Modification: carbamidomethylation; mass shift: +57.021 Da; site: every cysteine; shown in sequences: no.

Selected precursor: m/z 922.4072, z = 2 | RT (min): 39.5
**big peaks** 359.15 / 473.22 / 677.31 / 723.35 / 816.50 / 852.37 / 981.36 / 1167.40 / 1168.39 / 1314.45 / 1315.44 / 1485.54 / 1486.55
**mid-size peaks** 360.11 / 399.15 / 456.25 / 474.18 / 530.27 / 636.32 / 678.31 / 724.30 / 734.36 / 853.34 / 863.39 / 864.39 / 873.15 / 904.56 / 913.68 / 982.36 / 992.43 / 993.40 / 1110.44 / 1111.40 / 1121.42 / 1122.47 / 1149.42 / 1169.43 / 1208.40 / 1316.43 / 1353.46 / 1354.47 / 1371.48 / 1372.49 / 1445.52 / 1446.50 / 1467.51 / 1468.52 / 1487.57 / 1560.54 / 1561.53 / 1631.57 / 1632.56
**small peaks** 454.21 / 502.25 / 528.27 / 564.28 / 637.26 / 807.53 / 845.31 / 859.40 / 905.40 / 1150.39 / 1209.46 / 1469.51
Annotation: y3 at 359.15, y4 at 473.22, y5 at 636.32, y7 at 852.37, y8 at 981.36, y9 at 1110.44, y10 at 1167.40, y11 at 1314.45, y12 at 1445.52, y13 at 1560.54, y14 at 1631.57, y14(2+) at 816.50, b4 at 399.15, b5 at 530.27, b6 at 677.31, b7 at 734.36, b8 at 863.39, b9 at 992.43, b10 at 1121.42, b11 at 1208.40, b12 at 1371.48, b13 at 1485.54, y4-NH3 at 456.25, y10-H2O at 1149.42, b8-H2O at 845.31, b12-H2O at 1353.46, b13-H2O at 1467.51, b13-NH3 at 1468.52, a5 at 502.25, y6 or y12(2+) at 723.35, precursor-H2O(2+) at 913.68, y3 iso1 at 360.11, y4 iso1 at 474.18, y5 iso1 at 637.26, b6 iso1 at 678.31, y7 iso1 at 853.34, b8 iso1 at 864.39, y8 iso1 at 982.36, b9 iso1 at 993.40, y9 iso1 at 1111.40, b10 iso1 at 1122.47, y10 iso1 at 1168.39, b11 iso1 at 1209.46, y11 iso1 at 1315.44, b12-H2O iso1 at 1354.47, b12 iso1 at 1372.49, y12 iso1 at 1446.50, b13-NH3 iso1 at 1469.51, b13 iso1 at 1486.55, y13 iso1 at 1561.53, y14 iso1 at 1632.56
Call: VLADMFGEEESYNPDK (very high)
Elemental formula: C80H118N18O30S | Calculated mass: 1842.7982 Da | Precursor error: +0.9 ppm | Backbone bonds with an ion: 12 of 15 | Precursor neutral mass: 1842.800 Da | Order taken from the database: V1-L2, P14-K16

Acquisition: Sample details: run type: standard; material: synthetic tryptic peptide pool. Fragment spectra were generated by CID and measured on Orbitrap Fusion ETD. Expect fragment mass errors of up to 0.5 m/z. Origin: chemical peptide synthesis.